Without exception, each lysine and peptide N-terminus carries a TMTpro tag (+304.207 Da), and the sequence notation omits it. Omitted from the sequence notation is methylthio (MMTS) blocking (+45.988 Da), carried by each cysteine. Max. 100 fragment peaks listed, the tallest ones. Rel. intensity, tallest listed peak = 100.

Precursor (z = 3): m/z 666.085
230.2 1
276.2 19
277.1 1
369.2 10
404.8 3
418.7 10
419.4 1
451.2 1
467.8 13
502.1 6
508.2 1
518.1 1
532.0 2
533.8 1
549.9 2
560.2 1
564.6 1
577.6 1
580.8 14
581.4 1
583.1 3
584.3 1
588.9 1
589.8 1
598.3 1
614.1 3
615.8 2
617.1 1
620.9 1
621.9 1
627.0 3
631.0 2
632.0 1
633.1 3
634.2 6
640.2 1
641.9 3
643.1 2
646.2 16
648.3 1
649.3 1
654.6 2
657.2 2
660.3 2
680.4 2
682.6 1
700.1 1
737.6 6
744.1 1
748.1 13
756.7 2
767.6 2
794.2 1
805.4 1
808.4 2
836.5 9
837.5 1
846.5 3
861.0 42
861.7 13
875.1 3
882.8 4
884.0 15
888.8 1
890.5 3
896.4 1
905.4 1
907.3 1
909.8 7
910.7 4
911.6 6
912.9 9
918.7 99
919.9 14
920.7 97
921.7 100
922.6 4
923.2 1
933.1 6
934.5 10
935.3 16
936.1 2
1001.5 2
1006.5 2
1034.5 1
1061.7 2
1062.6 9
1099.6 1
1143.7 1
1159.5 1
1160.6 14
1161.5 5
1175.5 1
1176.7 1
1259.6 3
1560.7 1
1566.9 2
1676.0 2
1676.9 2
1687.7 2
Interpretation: KVPEKPETR (99%)
Mods: only the fixed ones; Monoisotopic mass: 1995.2298 Da; Share of listed intensity explained: 27%; Cleavages seen: 6 of 8; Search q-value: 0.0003; From protein: Spliceosome associated factor 3, U4/U6 recycling protein (SART3, Q15020); Residues: 882-890; Order taken from the database: P3-E4, P6-E7
Matched peaks:
ion	m/z
y2+	276.2
b1++	369.2
b2++	418.7
y5++	467.8
y4+	502.1
y7++	580.8
precursor-H2O+++	660.3
b1+	737.6
b5++	748.1
b2+	836.5
b2+ isotope	837.5
b7++	861.0
b8++	911.6
y5+	934.5
b4+	1062.6
y7+	1160.6
y7+ isotope	1161.5
y8+	1259.6

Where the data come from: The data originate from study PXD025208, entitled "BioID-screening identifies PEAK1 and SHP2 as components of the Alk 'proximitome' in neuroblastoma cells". Biological source: Homo sapiens. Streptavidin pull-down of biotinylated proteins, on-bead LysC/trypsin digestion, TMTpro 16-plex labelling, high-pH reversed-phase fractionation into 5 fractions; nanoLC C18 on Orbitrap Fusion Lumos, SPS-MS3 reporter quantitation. Conditions of this sample: strain: neuroblastoma cell line expressing inducible ALK-BirA*; material: cells; extract: streptavidin pull-down of biotinylated proteins. The protease used was trypsin. Fragmentation by CID; spectra measured on Orbitrap Fusion Lumos. The fragment scans are low resolution (about ±0.5 m/z).